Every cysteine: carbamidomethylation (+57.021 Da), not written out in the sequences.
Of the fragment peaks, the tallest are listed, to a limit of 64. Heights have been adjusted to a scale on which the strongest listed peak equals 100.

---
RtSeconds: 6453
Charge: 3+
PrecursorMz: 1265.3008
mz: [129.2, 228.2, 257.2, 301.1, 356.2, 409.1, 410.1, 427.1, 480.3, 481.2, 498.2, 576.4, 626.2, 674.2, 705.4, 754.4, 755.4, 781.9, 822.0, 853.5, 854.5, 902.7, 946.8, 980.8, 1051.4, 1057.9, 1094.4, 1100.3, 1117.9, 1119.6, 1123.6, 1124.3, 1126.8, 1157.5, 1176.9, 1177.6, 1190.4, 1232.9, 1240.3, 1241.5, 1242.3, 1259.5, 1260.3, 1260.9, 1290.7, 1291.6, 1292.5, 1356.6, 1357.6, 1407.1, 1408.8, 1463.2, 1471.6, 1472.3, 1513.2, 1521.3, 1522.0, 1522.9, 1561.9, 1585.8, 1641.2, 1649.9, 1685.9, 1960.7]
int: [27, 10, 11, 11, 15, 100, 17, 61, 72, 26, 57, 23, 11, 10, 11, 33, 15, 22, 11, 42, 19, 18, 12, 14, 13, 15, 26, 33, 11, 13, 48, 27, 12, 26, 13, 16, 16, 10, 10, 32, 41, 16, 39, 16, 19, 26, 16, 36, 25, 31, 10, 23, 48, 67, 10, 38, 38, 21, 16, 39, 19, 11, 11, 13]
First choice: [Gln->pyro-Glu]-QDVTAQQVETMVETYKGVIETGGGTIEKIESWGVK [0.99]
Mods: cyclisation to pyroglutamate on the N-terminus | Formula: C166H265N41O58S | Calculated monoisotopic mass: 3792.8768 Da | Precursor error: +1.0 ppm | Matched intensity: 52% | Bond coverage: 17 of 34 | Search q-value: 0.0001 | Measured neutral mass: 3792.881 Da | Order taken from the database: Q1-D2, V3-T4, T14-K16, G17-V18, I19-E20, T21-G23, G24-I29, S31-K35
What each peak is: y1-18 at 129.2; y2-18 at 228.2; b4-18 at 409.1; b4-18 M+1 at 410.1; b4 at 427.1; b5-18 at 480.3; b5 at 498.2; y5 at 576.4; b6 at 626.2; y12^2 at 674.2; y6 at 705.4; b7 at 754.4; b7 M+1 at 755.4; b8 at 853.5; b8 M+1 at 854.5; y17^2 at 902.7; b17^2 or y8 at 946.8; y19^2 at 980.8; y31^3 at 1123.6; y22^2 at 1176.9; y33^3 at 1190.4; y23^2 at 1241.5; precursor-18^3 at 1259.5; y24^2 at 1290.7; y25^2 at 1356.6; y26^2 at 1407.1; y27^2 at 1471.6; y15 at 1561.9

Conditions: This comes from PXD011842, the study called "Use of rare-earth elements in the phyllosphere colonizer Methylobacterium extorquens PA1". Sample species: Methylorubrum extorquens PA1. Sample details: strain: PA1; material: bacterial cells. Protein cleavage by trypsin. The measurements used Orbitrap Fusion as the mass spectrometer and HCD for fragmentation. Fragments were measured at unit resolution, so match them within 0.5 m/z.